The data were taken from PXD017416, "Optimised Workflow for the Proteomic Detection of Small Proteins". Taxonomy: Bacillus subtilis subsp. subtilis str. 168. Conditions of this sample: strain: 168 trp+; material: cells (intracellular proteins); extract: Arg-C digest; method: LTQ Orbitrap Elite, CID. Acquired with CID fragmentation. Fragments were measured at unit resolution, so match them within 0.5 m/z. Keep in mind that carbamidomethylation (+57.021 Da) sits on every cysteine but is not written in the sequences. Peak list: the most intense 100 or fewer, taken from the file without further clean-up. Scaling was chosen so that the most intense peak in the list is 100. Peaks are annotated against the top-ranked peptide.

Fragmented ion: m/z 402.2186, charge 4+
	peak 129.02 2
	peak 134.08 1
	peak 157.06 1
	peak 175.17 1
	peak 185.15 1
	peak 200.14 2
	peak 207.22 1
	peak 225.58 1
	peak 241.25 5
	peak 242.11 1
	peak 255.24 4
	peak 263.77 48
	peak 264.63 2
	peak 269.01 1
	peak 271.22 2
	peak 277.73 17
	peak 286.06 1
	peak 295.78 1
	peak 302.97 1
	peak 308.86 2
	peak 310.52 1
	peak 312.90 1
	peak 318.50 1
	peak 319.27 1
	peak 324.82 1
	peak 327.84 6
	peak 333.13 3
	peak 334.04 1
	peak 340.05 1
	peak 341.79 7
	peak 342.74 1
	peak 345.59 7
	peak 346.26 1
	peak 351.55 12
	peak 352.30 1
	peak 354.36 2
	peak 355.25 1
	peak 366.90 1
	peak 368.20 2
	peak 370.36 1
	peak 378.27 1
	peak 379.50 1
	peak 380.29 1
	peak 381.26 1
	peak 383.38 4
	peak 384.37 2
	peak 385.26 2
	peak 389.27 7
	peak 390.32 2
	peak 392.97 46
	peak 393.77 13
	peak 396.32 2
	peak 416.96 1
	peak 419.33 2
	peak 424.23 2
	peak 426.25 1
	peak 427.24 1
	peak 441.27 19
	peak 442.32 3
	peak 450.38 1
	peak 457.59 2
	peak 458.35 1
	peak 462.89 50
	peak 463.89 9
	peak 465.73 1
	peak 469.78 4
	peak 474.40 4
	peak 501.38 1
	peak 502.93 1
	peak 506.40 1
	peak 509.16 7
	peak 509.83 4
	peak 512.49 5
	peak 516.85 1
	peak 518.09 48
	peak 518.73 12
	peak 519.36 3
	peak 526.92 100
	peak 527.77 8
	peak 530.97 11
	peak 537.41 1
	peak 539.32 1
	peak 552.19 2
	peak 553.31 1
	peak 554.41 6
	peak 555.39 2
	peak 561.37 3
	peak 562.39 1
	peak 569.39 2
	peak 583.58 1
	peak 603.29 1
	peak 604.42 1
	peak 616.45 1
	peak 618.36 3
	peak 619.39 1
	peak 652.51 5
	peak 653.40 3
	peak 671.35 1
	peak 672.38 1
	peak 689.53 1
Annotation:
- 419.33: y(6)++
- 462.89: y(7)++ +S
- 526.92: y(8)++ +Q
- 351.55: y(8)+++
- 441.27: b(4)
- 554.41: b(5) +I
- 277.73: b(5)++
- 341.79: b(6)++ +Q
- 652.51: b(11)++
- 561.37: y(4)-H2O
- 442.32: b(4) iso1
- 555.39: b(5) iso1
- 562.39: y(4)-H2O iso1
First choice: AKQLIQSEEEFKR
Confidence: 0.99
Precursor error: -4.3 ppm; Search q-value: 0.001; Source protein: Monothiol bacilliredoxin BrxC (brxC, P39914); Protein positions: 2-14; Protein's organism: Bacillus subtilis